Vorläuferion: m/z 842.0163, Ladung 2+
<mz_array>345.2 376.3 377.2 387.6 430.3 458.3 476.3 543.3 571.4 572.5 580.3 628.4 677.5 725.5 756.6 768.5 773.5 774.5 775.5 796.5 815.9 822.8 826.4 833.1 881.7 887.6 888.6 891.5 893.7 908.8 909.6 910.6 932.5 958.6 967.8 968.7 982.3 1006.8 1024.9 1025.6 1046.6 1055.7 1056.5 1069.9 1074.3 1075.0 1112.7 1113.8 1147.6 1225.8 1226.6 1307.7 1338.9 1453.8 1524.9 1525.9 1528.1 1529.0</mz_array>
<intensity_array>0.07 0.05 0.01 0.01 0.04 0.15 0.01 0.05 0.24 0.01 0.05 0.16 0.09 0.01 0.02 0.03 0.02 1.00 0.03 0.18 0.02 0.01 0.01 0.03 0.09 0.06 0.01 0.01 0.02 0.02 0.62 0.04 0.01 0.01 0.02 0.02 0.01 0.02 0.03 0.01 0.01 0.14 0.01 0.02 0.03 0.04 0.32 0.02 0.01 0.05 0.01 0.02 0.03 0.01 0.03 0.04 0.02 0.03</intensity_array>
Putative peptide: (tmt)-DLIGPALPPGFK(tmt) [0.99]
Theoretical neutral mass: 1682.0173 Da
Precursor error: +0.5 ppm
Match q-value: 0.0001
Source protein: GPALPP motifs-containing protein 1 (GPALPP1, Q8IXQ4)
Stretches of unproven order: P5-A6, G10-F11
Peak annotations:
m/z 774.5: y5
m/z 909.6: b7
m/z 1112.7: y9
m/z 571.4: b3
m/z 796.5: b6
m/z 628.4: b4
m/z 458.3: b2
m/z 1055.7: y8
m/z 677.5: y4
m/z 881.7: a7
m/z 345.2: b1
m/z 887.6: y6
m/z 1225.8: y10
m/z 580.3: y3
m/z 376.3: y1
m/z 543.3: a3
m/z 430.3: a2
m/z 910.6: b7 13C
m/z 833.1: precursor-H2O++
m/z 1338.9: y11
m/z 768.5: a6
m/z 775.5: y5 13C
m/z 1006.8: b8
m/z 1113.8: y9 13C
m/z 1307.7: b11
m/z 1056.5: y8 13C
m/z 888.6: y6 13C
m/z 891.5: b7-H2O
m/z 377.2: y1 13C
m/z 572.5: b3 13C
m/z 1226.6: y10 13C

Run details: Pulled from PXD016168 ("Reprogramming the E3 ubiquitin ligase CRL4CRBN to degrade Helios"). Sample source (organism): Homo sapiens. Sample details: run type: fraction series; strain: Jurkat; material: cells; health: T-cell acute lymphoblastic leukemia cell line; time: 4 hours; tmt channels: vehicle (DMSO) x3, ALV1 1 µM, ALV2 1 µM; fraction: 10. Protein cleavage by trypsin. Instrument: Orbitrap Fusion Lumos; fragmentation: CID. Fragment tolerance: 0.5 m/z.